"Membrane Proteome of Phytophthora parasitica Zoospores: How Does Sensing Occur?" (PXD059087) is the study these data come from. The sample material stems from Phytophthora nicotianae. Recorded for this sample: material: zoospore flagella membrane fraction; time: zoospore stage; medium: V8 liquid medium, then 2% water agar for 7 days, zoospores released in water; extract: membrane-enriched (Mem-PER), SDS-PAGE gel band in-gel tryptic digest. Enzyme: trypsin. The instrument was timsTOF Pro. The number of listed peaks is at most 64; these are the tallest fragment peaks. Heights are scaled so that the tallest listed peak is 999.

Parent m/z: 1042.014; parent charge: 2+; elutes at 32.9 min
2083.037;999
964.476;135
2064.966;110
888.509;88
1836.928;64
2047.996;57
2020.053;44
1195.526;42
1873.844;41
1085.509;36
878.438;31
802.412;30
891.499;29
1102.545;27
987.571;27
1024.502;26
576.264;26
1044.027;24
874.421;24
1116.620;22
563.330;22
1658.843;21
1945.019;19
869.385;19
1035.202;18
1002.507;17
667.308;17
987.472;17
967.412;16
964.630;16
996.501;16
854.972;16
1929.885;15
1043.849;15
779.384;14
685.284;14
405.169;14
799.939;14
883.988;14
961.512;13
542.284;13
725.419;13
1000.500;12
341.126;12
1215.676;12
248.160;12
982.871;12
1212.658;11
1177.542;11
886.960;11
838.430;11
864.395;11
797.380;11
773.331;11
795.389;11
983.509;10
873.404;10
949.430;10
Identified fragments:
248.16: y2
888.51: y8
987.57: y9
1116.62: y10
1215.68: y11
1836.93: y18
967.41: b10
1195.53: b12
802.41: y15-H2O²⁺
1177.54: b12-H2O
Putative IDs:
* VM[Oxidation]TGGGFSDVEVPSELTLTK (confidence 90%)
PTMs: oxidation on M2 | Theoretical neutral mass: 2082.0191 Da | Cleavages seen: 6 of 19 | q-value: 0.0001 | Observed mass: 2082.013 Da | Residues the ladder does not order: V1-M2, T3-D9, P13-L18, T19-K20